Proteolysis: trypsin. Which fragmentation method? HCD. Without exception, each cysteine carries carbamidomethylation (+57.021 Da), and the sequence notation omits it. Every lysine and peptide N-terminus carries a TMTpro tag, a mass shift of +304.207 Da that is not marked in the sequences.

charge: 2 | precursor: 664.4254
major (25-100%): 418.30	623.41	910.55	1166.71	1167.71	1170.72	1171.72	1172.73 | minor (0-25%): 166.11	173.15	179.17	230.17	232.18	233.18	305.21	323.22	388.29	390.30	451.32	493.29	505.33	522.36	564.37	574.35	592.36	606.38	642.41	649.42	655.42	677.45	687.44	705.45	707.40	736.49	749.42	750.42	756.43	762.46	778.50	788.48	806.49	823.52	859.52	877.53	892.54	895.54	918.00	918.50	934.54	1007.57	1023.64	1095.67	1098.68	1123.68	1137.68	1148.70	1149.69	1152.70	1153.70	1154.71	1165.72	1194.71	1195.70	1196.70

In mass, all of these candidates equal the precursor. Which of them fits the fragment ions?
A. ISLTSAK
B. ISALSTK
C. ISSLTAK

Option C. How many b and y ions does each candidate match? 8 for A, 6 for B and 12 for C.

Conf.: confident, 99%
Peaks accounted for: 305.21: intact tag | 390.30: a1 | 418.30: b1 | 451.32: y1 | 505.33: b2 | 522.36: y2 | 564.37: a3 | 574.35: b3-18 | 592.36: b3 | 606.38: y3-17 | 623.41: y3 | 655.42: prec-18(2+) | 677.45: a4 | 687.44: b4-18 | 705.45: b4 | 736.49: y4 | 778.50: a5 | 788.48: b5-18 | 806.49: b5 | 823.52: y5 | 859.52: b6-18 | 877.53: b6 | 892.54: y6-18 | 910.55: y6